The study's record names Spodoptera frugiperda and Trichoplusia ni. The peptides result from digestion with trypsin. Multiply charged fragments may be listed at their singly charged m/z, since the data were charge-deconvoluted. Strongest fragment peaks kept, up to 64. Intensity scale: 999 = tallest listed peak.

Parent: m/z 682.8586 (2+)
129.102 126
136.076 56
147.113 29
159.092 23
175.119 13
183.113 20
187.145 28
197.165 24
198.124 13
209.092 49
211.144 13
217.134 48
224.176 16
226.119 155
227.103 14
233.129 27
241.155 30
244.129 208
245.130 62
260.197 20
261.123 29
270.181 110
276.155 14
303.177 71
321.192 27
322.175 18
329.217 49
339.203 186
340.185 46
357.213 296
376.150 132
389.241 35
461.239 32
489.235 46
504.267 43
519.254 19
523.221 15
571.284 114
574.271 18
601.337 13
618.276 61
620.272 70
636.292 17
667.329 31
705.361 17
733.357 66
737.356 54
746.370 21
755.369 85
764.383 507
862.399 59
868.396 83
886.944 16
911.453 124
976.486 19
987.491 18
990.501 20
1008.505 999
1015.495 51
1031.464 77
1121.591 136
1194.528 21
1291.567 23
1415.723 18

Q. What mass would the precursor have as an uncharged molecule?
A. In daltons, 1363.703, from (m/z − 1.00728) × 2.

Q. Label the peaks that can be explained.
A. y1 +K = 147.11 | y2 +E = 276.16 | y3 +I = 389.24 | y4 +D = 504.27 | y5 +Y = 667.33 | y6 +P = 764.38 | y7 +F = 911.45 | y8 +P = 1008.51 | y9 +L = 1121.59 | b2 +DK = 244.13 | b3 +L = 357.21 | b5 +PF = 601.34 | b8 +PYD = 976.49 | y1-H2O = 129.10 | y6-H2O = 746.37 | y8-H2O = 990.50 | b2-H2O = 226.12 | b2-NH3 = 227.10 | b3-H2O = 339.20 | b3-NH3 = 340.19 | a3 = 329.22 | int LP = 211.14 | int PF-CO = 217.13 | int PY-CO = 233.13 | int PF = 245.13 | int PY = 261.12 | int PYD = 376.15 | int PYDI = 489.24 | int FPYD = 523.22 | int PYDIE = 618.28 | int PFPYD = 620.27 | int PFPYDI = 733.36 | imm(Y) = 136.08

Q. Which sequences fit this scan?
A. DKLPFPYDIEK - 99%

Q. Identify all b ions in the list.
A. b2, b3, b5 and b8.

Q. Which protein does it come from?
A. 5'-3' exoribonuclease 1 (LOC113502334, A0A7E5WHN5, Trichoplusia ni), residues 266 to 276.

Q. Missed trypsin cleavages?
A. 1, after K2.